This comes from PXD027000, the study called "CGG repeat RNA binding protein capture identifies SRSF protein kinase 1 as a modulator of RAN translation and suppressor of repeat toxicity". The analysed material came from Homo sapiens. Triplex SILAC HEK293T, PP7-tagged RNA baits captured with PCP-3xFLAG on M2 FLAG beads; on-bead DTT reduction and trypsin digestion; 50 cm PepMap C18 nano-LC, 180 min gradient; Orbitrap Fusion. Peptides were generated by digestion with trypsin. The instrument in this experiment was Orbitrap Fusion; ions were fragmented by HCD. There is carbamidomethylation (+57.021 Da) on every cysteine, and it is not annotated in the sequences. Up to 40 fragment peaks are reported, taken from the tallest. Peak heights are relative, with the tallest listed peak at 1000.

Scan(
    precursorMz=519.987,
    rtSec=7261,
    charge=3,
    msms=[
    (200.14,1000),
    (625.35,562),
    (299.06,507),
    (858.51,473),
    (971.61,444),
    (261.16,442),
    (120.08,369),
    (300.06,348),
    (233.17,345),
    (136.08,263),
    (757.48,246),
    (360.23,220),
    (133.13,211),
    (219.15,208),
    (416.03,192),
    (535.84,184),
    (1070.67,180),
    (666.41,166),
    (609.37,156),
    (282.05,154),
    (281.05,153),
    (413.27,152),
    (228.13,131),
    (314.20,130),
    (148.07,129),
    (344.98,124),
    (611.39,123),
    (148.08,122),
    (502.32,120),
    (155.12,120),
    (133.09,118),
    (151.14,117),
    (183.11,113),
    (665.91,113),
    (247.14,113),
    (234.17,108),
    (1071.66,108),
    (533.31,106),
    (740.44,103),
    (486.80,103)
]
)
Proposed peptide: NILFVITK(+4)PDVYK(+4)
Reliability: near certain, 99%
Could also be: none
Modified residues: a SILAC label on K8 and a SILAC label on K13
Calculated mass: 1556.9418 Da
Share of listed intensity explained: 68%
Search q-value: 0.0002
Precursor neutral mass: 1556.939 Da
Peak assignments:
F immonium 120.08
y1-H2O 133.13
Y immonium 136.08
y1 151.14
a2 200.14
internal FV-CO 219.15
b2 228.13
internal LF-CO 233.17
internal TK(+4) 234.17
internal FV 247.14
internal LF 261.16
y2 314.20
internal LFV 360.23
y3 413.27
y9^2+ 535.84
y10^2+ 609.37
y5 625.35
y11^2+ 665.91
y11^2+ iso1 666.41
y6-NH3 740.44
y7 858.51
y8 971.61
y9 1070.67